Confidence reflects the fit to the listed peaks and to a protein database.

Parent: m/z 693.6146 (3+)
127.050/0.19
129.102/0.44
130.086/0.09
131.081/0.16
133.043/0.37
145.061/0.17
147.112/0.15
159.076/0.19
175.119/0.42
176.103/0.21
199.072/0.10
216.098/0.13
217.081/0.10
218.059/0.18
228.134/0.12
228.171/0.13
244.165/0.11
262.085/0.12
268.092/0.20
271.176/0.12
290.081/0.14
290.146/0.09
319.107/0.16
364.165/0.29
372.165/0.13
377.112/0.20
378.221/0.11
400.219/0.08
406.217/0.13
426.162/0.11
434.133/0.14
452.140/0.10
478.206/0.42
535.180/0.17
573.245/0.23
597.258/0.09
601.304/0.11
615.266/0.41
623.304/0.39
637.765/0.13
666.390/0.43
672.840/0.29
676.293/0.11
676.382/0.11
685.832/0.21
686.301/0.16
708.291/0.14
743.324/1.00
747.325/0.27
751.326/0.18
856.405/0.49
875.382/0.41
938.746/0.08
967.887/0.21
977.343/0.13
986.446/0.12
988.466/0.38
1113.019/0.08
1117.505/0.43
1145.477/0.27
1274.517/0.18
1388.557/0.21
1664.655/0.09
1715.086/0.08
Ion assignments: y1-H2O 129.102 | y1-NH3 130.086 | imm(C(cam)) 133.043 | b1 145.061 | y1 147.112 | GC(cam)T internal 319.107 | y3 364.165 | y7++ 372.165 | C(cam)TD internal 377.112 | GC(cam)TD internal 434.133 | y4 478.206 | y10++ 573.245 | y5 615.266 | y11++ 637.765 | y6 686.301 | y7 743.324 | y13++ 751.326 | y8 856.405 | y17++ 967.887 | y10 1145.477 | y11 1274.517 | y12 1388.557
Ranked matches:
1. (carb)-TGC(cam)TDINEC(cam)EIGAHNC(cam)GK - 0.99
Monoisotopic mass: 2077.8252 Da; Share of listed intensity explained: 45%; From protein: Fibrillin-1 (FBN1, P35555); Protein positions: 1318-1335; Protein's organism: Homo sapiens; Observed mass: 2077.822 Da; Residues whose order the peaks leave open: G2-D5, C9-E10, C16-G17

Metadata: The origin of the sample is Homo sapiens. The sample: clinical group: histologically normal; time: fetal; material: testis; extract: basic reversed-phase peptide fractionation; method: basic reversed-phase fractionation, LTQ Orbitrap Elite; fraction: 04. Proteins were cut into peptides with trypsin. The spectra were recorded with HCD fragmentation.